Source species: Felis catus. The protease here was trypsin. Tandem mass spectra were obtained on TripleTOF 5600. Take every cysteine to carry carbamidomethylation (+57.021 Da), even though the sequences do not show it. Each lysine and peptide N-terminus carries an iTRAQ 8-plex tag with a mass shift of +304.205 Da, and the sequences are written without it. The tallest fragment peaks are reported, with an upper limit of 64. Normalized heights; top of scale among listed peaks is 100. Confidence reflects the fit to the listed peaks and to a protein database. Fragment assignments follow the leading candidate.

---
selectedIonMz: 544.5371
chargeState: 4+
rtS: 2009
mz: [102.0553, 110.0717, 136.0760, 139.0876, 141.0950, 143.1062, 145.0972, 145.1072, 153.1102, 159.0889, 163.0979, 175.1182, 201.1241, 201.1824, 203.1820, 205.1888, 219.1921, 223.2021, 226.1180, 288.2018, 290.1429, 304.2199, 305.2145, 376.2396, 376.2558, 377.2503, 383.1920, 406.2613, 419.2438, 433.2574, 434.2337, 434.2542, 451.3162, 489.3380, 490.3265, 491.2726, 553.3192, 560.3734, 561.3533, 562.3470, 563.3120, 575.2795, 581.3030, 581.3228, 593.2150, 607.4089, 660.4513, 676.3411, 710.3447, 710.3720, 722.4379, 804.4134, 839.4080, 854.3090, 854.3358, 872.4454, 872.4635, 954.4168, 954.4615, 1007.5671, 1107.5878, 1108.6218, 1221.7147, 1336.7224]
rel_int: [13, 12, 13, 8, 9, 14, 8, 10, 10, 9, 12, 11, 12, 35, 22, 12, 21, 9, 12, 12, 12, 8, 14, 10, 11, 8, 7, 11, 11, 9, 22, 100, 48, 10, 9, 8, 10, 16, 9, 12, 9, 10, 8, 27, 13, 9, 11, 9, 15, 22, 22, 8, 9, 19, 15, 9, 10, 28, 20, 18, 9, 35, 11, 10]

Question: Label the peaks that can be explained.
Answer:
- y1 +K, 451.3162
- y2 +R, 607.4089
- y3 +D, 722.4379
- y4^2 +D, 419.2438
- y6 +GI, 1007.5671
- y7 +T, 1108.6218
- y8 +L, 1221.7147
- y9 +D, 1336.7224
- y12^3 +FEE, 581.3030
- b1 +E, 434.2542
- b2 +F, 581.3228
- b3 +E, 710.3720
- b4 +E, 839.4080
- b5 +D, 954.4168
- b2-H2O, 563.3120
- a1, 406.2613
- a2, 553.3192
- E immonium, 102.0553

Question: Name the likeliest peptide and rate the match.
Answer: {"EFEEDLTGIDDRK": 0.99}

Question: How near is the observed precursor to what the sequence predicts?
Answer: The error is -5.7 ppm, given a calculated m/z of 544.5402.

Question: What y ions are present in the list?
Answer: y1, y2, y3, y4, y6, y7, y8, y9 and y12.

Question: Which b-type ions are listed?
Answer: b1, b2, b3, b4 and b5.